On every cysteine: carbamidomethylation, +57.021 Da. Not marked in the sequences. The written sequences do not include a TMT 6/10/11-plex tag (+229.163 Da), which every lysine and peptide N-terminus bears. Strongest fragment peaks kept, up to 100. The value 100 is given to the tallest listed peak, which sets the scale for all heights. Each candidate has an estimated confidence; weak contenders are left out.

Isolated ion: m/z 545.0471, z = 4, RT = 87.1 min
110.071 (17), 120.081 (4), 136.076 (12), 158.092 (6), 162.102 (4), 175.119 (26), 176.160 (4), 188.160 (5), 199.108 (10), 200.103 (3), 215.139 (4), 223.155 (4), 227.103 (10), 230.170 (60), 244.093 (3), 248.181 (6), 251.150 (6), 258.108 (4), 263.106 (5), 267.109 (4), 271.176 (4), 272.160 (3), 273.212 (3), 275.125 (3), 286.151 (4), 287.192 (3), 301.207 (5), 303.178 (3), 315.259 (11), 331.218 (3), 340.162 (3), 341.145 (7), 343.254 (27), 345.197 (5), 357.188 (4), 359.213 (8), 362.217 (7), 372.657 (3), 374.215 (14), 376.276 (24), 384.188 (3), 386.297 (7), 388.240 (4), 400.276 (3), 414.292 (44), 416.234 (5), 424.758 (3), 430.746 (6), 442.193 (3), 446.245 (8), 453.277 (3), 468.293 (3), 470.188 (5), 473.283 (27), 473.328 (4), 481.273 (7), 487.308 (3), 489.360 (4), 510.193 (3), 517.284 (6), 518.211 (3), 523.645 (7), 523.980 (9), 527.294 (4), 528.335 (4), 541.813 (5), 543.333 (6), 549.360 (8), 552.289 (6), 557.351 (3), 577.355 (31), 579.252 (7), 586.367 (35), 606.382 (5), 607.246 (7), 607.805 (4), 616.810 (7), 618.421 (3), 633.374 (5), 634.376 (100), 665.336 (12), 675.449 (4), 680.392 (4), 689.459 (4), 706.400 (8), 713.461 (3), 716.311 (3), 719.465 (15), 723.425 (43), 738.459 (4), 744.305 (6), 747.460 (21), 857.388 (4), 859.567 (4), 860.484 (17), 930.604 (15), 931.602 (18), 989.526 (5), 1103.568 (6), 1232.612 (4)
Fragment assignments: 110.071 = H immonium | 136.076 = Y immonium | 158.092 = y1-NH3 | 175.119 = y1 | 199.108 = TP internal | 200.103 = AQ internal | 215.139 = IT internal | 223.155 = HL-CO internal | 227.103 = PE internal | 230.170 = tag ion | 244.093 = EN internal | 251.150 = HL internal | 267.109 = EH internal | 272.160 = GIT internal | 275.125 = HH internal | 286.151 = y2-NH3 | 303.178 = y2 | 315.259 = a1 | 341.145 = PEN internal | 343.254 = b1 | 357.188 = y3-NH3 | 362.217 = y6++ | 374.215 = y3 | 386.297 = a2 | 414.292 = b2 | 430.746 = y7++ | 442.193 = TPEN internal | 470.188 = PENE internal | 473.283 = y4 | 510.193 = ENEH internal | 518.211 = NEHH internal | 549.360 = a3 | 552.289 = y9++ | 577.355 = b3 | 586.367 = y5 | 606.382 = a4 | 607.246 = PENEH internal | 607.805 = y10-H2O++ | 616.810 = y10++ | 634.376 = b4 | 665.336 = y11++ | 706.400 = y6-NH3 | 719.465 = a5 | 723.425 = y6 | 744.305 = PENEHH internal | 747.460 = b5 | 860.484 = y7 | 989.526 = y8 | 1103.568 = y9 | 1232.612 = y10
Possible sequences:
#1 LAYGITPENEHHLVAQR: firm, 99%
Bonds covered: 16 of 16
Organism: Sus scrofa
Observed mass: 2176.159 Da

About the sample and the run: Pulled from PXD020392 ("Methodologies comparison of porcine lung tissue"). Sample species: Sus scrofa domesticus. Recorded for this sample: material: lung tissue; tmt mix: control and hydrogen sulfide inhalation lung samples; fraction: fraction 4. Proteolysis was carried out with trypsin. Acquisition: HCD on Orbitrap Fusion Lumos.